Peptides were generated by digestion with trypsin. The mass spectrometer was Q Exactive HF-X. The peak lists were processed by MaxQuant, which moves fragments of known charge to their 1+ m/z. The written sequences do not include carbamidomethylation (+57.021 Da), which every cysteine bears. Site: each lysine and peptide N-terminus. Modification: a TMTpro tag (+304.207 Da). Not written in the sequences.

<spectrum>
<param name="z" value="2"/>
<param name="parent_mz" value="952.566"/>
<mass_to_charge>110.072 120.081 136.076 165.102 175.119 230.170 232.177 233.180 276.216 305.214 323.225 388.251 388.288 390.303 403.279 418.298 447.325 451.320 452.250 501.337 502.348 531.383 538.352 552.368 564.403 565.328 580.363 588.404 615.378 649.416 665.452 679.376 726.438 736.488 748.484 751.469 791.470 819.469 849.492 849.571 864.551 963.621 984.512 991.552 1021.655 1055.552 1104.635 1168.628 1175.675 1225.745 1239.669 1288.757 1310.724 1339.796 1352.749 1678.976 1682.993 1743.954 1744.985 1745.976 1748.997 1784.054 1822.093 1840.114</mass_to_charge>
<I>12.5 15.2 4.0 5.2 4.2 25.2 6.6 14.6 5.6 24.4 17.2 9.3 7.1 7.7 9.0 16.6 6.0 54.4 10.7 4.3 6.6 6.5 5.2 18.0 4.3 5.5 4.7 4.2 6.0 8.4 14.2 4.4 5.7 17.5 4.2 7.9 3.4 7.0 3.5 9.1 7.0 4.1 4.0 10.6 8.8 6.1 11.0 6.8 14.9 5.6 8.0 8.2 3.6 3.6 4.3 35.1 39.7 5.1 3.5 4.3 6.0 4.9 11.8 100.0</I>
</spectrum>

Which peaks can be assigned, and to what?
y1 451.320 | y2 552.368 | y3 665.452 | y4 736.488 | y5 849.571 | y7 1021.655 | y9 1225.745 | y10 1339.796 | b1 452.250 | b2 565.328 | b3 679.376 | b6 984.512 | b7 1055.552 | b8 1168.628 | b9 1239.669 | b10 1352.749 | b2-64 501.337 | b3-64 615.378 | b5-64 819.469 | b7-64 991.552 | b8-64 1104.635 | b9-64 1175.675 | b10-64 1288.757 | imm(F) 120.081 | cleaved tag 305.214

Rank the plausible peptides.
M[Oxidation]INGFTALALTK (99%)

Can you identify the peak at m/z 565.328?
The peak at m/z 565.328 is the ion b2, which here means the first 2 residues (MI), charge 1+.

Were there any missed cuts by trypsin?
The peptide contains none.